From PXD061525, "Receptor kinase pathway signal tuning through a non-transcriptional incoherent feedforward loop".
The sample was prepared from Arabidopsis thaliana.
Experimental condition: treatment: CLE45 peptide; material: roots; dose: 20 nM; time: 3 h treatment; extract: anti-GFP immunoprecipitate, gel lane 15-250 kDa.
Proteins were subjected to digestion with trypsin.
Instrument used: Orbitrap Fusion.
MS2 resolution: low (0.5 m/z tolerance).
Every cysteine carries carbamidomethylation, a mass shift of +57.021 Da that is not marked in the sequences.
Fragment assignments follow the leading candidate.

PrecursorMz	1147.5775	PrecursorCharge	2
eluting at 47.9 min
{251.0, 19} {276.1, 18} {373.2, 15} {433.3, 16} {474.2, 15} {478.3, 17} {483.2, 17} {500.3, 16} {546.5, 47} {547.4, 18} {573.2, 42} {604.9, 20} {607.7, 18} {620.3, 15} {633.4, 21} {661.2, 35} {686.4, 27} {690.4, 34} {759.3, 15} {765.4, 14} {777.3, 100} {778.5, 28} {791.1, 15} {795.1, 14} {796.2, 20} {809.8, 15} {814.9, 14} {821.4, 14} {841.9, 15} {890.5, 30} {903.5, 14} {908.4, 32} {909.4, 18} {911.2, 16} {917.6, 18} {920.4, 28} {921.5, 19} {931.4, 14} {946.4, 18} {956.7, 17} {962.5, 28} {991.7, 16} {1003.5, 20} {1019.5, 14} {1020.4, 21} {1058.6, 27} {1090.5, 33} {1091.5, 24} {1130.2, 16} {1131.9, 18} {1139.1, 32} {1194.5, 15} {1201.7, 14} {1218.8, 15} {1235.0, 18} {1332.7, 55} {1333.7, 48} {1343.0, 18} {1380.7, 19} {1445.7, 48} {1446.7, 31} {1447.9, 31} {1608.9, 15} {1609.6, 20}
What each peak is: y4 (433.3); y5 (546.5); y6 (661.2); y8 (920.4); y9 (1019.5); y10 (1090.5); y12 (1332.7); y13 (1445.7); y14 (1608.9); b5 (573.2); b6 (686.4); b8 (962.5); b16^2 (931.4); b18^2 (1003.5); y8-NH3 (903.5); b9-H2O (1058.6); a7 (821.4); y5+i (547.4); y8+i (921.5); y10+i (1091.5); y12+i (1333.7); y13+i (1446.7)
Call: SELKDLYINQAVQMDISGNR [99%]
Mods: none; Chemical formula: C97H160N28O34S; Monoisotopic mass: 2293.1372 Da; Cleavages seen: 11 of 19; Protein match: Small ribosomal subunit protein eS7y (RPS7B, Q9M885); Order not fixed by the main ion series: S1-D5, N9-Q10, Q13-M14, S17-G18, N19-R20